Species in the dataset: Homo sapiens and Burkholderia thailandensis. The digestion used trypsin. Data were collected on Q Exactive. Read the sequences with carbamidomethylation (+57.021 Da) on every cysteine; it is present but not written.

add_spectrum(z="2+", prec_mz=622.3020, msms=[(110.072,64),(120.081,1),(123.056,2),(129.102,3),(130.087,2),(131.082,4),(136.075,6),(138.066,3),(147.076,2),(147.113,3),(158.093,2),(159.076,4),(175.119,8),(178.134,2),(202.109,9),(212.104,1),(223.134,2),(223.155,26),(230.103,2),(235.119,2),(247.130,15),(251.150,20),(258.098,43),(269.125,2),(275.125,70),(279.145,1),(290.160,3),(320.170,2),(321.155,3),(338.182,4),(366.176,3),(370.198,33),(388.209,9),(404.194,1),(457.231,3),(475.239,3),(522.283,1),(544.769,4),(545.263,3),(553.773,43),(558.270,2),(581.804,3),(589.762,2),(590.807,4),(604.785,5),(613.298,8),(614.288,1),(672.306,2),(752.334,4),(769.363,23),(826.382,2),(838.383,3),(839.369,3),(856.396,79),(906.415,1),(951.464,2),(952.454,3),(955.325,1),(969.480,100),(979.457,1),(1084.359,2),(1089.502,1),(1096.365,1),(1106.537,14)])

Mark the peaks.
y1 +R 175.119 | y2 +Y 338.182 | y4 +GY 558.270 | y5 +N 672.306 | y6 +P 769.363 | y7 +S 856.396 | y8 +I 969.480 | y9 +H 1106.537 | y9 2+ 553.773 | b2 +HH 275.125 | b3 +I 388.209 | b4 +S 475.239 | b8 906.415 | y1-NH3 158.093 | y2-H2O 320.170 | y2-NH3 321.155 | y6-NH3 752.334 | y7-H2O 838.383 | y7-NH3 839.369 | y8-H2O 951.464 | y8-NH3 952.454 | y9-NH3 1089.502 | y9-H2O 2+ 544.769 | y9-NH3 2+ 545.263 | b3-H2O 370.198 | b4-H2O 457.231 | a2 247.130 | precursor-H2O 2+ 613.298 | int. PN 212.104 | int. HI-CO 223.155 | int. HI 251.150 | int. PNG 269.125 | imm(H) 110.072 | imm(Y) 136.075

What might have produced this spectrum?
HHISPNGYYR
Est. probability: 99%
Close rivals: n/a

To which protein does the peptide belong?
Large ribosomal subunit protein bL32 (rpmF, Q2SXU9, Burkholderia thailandensis), residues 40 to 49.

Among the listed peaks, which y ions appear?
y1, y2, y4, y5, y6, y7, y8 and y9.

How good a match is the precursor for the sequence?
The theoretical m/z is 622.3020, which gives an error of 0.0 ppm.

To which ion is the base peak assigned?
The annotation at m/z 969.480 is y8, which stands for the last 8 residues (ISPNGYYR), charge 1+.